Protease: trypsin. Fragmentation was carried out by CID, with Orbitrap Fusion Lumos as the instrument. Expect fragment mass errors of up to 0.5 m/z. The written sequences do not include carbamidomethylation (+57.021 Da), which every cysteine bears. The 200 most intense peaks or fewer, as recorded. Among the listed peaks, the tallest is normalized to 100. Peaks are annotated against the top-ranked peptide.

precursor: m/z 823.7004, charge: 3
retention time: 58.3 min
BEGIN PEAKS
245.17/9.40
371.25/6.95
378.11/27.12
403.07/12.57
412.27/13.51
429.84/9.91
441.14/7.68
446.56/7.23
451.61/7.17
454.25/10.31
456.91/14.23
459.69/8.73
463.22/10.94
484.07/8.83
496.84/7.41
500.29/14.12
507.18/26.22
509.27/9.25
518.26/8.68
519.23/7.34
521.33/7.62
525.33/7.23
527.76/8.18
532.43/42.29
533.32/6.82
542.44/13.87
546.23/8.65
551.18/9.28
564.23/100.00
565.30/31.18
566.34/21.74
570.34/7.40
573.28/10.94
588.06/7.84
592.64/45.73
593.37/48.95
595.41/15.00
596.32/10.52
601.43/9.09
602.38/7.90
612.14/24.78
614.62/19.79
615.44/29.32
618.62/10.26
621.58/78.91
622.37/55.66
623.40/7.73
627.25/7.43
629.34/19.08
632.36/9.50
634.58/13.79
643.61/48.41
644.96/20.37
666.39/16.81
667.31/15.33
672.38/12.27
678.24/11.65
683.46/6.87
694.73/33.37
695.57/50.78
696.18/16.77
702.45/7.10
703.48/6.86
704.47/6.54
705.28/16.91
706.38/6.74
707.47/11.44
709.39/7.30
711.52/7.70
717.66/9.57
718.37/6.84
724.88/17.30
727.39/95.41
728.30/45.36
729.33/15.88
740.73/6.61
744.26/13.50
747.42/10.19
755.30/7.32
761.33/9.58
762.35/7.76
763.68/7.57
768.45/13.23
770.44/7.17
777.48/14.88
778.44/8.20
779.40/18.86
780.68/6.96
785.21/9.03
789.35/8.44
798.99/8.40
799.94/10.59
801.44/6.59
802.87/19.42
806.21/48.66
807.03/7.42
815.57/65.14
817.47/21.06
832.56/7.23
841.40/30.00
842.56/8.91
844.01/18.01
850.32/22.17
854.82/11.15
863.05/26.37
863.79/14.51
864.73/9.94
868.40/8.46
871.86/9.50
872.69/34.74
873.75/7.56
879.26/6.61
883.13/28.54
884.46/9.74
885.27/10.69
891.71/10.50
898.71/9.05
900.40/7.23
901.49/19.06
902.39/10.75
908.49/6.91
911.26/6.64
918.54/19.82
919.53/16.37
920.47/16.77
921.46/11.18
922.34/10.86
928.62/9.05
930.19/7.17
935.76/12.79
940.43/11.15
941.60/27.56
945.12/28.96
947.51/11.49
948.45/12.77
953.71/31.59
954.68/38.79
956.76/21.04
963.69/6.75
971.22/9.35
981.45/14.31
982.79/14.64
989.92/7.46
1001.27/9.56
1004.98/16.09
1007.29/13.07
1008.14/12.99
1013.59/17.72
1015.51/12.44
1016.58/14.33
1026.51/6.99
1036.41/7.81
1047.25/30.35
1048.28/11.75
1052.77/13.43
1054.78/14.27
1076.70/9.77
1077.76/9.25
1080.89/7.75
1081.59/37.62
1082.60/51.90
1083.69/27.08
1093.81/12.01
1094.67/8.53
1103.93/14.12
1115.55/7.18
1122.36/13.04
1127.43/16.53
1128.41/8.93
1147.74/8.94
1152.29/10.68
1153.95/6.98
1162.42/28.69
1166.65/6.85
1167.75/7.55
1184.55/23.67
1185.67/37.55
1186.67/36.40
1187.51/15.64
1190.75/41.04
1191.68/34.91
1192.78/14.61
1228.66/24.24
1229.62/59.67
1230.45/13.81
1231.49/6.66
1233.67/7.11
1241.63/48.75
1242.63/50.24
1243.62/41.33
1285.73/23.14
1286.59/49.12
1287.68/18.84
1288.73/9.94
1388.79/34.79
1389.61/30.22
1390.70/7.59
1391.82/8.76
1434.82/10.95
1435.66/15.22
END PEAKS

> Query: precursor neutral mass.
Result 2468.079 Da; calc: (m/z − 1.00728) × 3.

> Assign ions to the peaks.
  564.23 y5
  727.39 y6
  1184.55 y10
  592.64 y10^2
  1241.63 y11
  621.58 y11^2
  1388.79 y12
  694.73 y12^2
  884.46 y15^2
  518.26 b4
  702.45 b6
  817.47 b7
  918.54 b8
  1081.59 b9
  1228.66 b10
  1285.73 b11
  643.61 b11^2
  815.57 b14^2
  953.71 b16^2
  709.39 y6-18
  500.29 b4-18
  900.40 b8-18
  901.49 b8-17
  565.30 y5 iso1
  728.30 y6 iso1
  902.39 b8-17 iso1
  1389.61 y12 iso1

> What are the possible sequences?
RM[Oxidation]VDALDTYFGPCSLYGECAK (firm)

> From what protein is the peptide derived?
Succinate dehydrogenase (H641_00502, U1GJZ2), residues 201 to 221; it is shared, with other genes numbering 1.

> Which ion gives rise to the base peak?
It is y5 at m/z 564.23: the last 5 residues (GECAK), charge 1+.

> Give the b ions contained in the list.
b4, b6, b7, b8, b9, b10, b11, b14 and b16.